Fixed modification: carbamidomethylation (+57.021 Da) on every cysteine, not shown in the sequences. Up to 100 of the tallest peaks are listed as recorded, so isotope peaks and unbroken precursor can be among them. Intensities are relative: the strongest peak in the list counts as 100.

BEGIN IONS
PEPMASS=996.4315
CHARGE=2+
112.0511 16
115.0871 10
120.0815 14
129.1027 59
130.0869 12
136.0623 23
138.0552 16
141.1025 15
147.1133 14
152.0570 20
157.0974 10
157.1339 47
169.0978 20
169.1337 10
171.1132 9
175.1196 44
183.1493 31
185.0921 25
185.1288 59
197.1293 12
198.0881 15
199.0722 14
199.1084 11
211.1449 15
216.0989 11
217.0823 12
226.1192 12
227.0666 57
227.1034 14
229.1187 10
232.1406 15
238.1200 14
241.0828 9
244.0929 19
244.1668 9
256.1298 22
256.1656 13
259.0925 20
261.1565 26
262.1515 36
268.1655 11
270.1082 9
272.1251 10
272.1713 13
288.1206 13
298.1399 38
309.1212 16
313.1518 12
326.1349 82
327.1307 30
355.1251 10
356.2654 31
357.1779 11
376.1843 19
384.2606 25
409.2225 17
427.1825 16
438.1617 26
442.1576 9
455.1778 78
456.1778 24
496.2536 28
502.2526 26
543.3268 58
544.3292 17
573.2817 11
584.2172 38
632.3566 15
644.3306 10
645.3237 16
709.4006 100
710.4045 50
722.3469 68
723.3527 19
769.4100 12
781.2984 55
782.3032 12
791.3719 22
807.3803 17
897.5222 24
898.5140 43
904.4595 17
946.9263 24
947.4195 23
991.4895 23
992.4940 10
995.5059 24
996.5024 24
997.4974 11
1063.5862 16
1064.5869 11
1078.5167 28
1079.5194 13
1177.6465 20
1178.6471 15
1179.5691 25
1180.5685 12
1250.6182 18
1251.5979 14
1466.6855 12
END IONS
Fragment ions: y1 +R (175.1196) | y3 +SF (409.2225) | y4 +S (496.2536) | y6 +PE (722.3469) | b2 +AL (185.1288) | b3 +A (256.1656) | y7-H3PO4 (791.3719) | y8-H3PO4 (904.4595) | y9-H3PO4 (991.4895) | y10-H3PO4 (1078.5167) | y11-H3PO4 (1179.5691) | y12-H3PO4 (1250.6182) | y14-H3PO4 (1466.6855) | a2 (157.1339) | internal-AGD (244.0929) | internal-SEA-H2O (270.1082) | internal-SEA (288.1206) | internal-LAGD (357.1779) | immonium F (120.0815) | y6 13C (723.3527) | y9-H3PO4 13C (992.4940) | y10-H3PO4 13C (1079.5194) | y11-H3PO4 13C (1180.5685)
Likeliest peptide: ALAGDSEATSSLS(+79.97)PESSFR
Assignment confidence: 0.99
Alternative assignments: none in contention
Mods: phosphorylation on S13
Elemental formula: C79H127N22O36P
Precursor neutral mass: 1990.848 Da
Order not shown by the fragments: A1-L2, G4-S13, P14-E15, S17-F18

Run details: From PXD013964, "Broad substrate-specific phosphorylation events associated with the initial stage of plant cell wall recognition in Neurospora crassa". This sample is of Neurospora crassa origin. The sample: strain: FGSC 2489; genotype: wild type; medium: Vogel's salts, pre-grown on 2% sucrose; treatment: cellobiose; dose: 0.5%; time: 2 minute; extract: IMAC phosphopeptide enrichment. Data were collected on Q Exactive.